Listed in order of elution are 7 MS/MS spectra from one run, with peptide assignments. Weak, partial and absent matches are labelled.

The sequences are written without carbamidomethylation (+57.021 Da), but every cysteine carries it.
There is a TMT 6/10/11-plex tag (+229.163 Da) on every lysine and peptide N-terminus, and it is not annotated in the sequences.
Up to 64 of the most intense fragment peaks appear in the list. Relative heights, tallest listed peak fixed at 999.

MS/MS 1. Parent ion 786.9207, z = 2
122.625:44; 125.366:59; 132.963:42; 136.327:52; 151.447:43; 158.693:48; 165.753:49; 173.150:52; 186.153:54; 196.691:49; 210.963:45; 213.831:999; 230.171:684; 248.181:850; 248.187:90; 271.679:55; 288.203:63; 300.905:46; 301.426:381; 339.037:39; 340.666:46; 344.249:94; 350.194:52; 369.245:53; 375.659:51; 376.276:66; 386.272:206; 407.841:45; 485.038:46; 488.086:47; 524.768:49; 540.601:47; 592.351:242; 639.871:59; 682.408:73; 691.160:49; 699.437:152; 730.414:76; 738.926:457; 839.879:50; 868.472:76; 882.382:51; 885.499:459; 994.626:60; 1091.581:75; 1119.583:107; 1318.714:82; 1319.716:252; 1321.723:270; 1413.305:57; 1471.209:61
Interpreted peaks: none made
Peptide candidates: unidentified

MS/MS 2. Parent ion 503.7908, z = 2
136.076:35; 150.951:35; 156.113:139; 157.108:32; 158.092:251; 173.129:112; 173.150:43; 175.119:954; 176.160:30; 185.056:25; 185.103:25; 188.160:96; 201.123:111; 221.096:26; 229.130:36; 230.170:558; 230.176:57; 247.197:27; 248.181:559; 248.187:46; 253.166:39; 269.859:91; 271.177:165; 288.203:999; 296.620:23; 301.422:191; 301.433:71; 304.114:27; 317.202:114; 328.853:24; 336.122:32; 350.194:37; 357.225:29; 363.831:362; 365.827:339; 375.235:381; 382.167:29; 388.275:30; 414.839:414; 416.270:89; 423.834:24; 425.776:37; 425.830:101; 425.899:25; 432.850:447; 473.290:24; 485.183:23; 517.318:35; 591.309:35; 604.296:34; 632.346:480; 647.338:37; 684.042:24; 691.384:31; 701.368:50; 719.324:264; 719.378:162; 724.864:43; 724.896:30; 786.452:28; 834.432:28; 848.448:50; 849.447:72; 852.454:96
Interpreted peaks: y1 = 175.119 | y2 = 288.203 | y3 = 375.235 | y5 = 591.309 | b1 = 317.202 | b2 = 416.270 | b3 = 517.318 | b4 = 632.346 | b5 = 719.378 | y1-H2O = 157.108 | y1-NH3 = 158.092 | y2-NH3 = 271.177 | y3-H2O = 357.225 | b5-H2O = 701.368 | a2 = 388.275 | a5 = 691.384 | internal VT-CO = 173.129 | internal VT = 201.123 | internal TDS = 304.114 | cleaved tag = 230.170
Peptide candidates:
1) SVTDSIR: moderate

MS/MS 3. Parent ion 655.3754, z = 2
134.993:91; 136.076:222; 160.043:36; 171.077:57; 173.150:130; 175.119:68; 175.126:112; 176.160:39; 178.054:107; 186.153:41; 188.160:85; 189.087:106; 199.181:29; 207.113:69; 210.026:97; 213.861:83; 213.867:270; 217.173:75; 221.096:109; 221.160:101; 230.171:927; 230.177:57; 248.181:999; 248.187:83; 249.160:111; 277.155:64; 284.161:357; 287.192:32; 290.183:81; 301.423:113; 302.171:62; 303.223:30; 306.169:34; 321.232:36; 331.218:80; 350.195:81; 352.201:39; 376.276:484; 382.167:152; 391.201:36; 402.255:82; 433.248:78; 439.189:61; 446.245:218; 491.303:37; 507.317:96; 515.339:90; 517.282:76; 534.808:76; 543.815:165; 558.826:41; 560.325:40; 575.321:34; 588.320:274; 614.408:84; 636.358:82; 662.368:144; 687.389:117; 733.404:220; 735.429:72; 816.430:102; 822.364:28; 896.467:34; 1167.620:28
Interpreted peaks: none made
Peptide candidates: unassigned

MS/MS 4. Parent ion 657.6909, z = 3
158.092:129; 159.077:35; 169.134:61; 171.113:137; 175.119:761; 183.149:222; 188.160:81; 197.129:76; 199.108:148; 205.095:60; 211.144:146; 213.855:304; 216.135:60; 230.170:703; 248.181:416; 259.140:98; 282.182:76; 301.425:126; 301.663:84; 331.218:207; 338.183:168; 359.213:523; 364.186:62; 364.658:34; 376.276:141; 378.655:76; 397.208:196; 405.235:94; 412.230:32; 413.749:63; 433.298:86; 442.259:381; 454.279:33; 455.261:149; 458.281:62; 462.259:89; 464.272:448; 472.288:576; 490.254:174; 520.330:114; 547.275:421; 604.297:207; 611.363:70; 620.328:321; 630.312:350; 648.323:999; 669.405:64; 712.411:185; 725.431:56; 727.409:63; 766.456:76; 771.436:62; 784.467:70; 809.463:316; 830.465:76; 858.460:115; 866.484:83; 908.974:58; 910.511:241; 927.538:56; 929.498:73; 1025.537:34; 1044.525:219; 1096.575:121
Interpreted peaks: y1 = 175.119 | y4 = 472.288 | y7^2 = 413.749 | y8 = 927.538 | y8^2 = 464.272 | b1 = 359.213 | b2 = 490.254 | b3 = 547.275 | b4 = 648.323 | b6 = 858.460 | b7 = 929.498 | b8 = 1044.525 | y1-NH3 = 158.092 | y2-NH3 = 259.140 | y4-H2O = 454.279 | y4-NH3 = 455.261 | y5-NH3 = 611.363 | y6-NH3 = 712.411 | y7-NH3 = 809.463 | y7-NH3^2 = 405.235 | y8-NH3 = 910.511 | y9-NH3 = 1025.537 | y10-NH3 = 1096.575 | b4-H2O = 630.312 | a1 = 331.218 | a2 = 462.259 | a4 = 620.328 | a6 = 830.465 | internal GT = 159.077 | internal PV-CO = 169.134 | internal TP-CO = 171.113 | internal PL-CO = 183.149 | internal PV = 197.129 | internal TP = 199.108 | internal PL = 211.144 | internal PLA = 282.182 | internal PLAD = 397.208 | cleaved tag = 230.170
Peptide candidates:
1) EMGTPLADTPTRPVTR: very strong

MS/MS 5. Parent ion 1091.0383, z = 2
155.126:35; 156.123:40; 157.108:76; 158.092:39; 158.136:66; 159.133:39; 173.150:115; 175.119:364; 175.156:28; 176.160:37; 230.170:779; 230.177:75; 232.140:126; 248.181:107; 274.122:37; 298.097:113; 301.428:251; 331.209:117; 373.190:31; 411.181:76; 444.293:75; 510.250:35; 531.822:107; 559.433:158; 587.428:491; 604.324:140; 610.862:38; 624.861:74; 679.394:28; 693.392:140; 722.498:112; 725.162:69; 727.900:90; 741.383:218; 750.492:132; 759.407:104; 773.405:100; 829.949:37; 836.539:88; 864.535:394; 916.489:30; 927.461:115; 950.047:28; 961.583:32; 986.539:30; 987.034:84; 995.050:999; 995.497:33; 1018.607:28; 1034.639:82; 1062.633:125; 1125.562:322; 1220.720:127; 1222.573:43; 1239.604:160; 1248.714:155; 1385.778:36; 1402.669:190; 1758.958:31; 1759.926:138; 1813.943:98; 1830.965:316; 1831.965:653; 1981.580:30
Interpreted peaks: none made
Peptide candidates: unknown

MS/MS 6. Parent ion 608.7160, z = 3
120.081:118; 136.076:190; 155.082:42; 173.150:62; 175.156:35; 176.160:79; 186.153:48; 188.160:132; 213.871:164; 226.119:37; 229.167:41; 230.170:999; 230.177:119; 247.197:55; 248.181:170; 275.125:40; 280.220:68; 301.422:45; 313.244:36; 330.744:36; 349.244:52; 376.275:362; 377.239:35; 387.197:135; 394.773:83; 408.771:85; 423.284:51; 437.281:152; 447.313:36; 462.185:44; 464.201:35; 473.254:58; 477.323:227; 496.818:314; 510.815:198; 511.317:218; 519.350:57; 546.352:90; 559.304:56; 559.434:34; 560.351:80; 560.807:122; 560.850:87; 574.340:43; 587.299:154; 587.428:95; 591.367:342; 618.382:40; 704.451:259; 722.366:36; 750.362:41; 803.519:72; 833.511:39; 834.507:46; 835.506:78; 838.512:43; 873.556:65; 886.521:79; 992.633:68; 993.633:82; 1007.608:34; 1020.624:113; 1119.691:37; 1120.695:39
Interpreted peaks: y1 = 376.275 | y2 = 477.323 | y3 = 591.367 | y4 = 704.451 | y5 = 803.519 | y7 = 1007.608 | b1 = 587.428 | b3^2 = 408.771 | b4 = 873.556 | b4^2 = 437.281 | b5 = 1020.624 | b5^2 = 510.815 | b6 = 1119.691 | b6^2 = 560.351 | y3-NH3 = 574.340 | a1 = 559.434 | a5 = 992.633 | immonium F = 120.081 | cleaved tag = 230.170 | b5^2 13C = 511.317 | b6^2 13C = 560.850 | a5 13C = 993.633 | b6 13C = 1120.695
Peptide candidates:
1) KTQGFVLNTK with an M+1 precursor: strong

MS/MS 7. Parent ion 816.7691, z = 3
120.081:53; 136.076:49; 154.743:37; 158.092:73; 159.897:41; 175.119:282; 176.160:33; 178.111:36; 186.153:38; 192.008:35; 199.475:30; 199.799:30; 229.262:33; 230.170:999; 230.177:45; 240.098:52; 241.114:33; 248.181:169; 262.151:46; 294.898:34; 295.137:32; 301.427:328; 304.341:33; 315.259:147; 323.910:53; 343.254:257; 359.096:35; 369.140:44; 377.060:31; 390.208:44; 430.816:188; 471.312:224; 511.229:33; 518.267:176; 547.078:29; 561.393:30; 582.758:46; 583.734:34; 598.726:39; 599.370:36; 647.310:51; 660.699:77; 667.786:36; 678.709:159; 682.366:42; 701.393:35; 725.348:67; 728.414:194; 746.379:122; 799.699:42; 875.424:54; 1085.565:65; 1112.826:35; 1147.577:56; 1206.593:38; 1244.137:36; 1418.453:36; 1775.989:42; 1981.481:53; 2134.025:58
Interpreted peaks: y1 = 175.119 | y2 = 262.151 | y3 = 390.208 | y4 = 518.267 | y5 = 647.310 | y6 = 746.379 | y7 = 875.424 | y9^2 = 682.366 | b1 = 343.254 | b2 = 471.312 | b3 = 599.370 | b4 = 728.414 | b7 = 1085.565 | y1-NH3 = 158.092 | a1 = 315.259 | cleaved tag = 230.170
Peptide candidates:
1) LQQELEDKMEVEQQSR: very strong

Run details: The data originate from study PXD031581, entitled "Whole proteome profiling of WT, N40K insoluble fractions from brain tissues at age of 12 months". The biological source of the sample is Mus musculus. The digestion used trypsin. Precursors were fragmented using HCD; instrument: Q Exactive HF.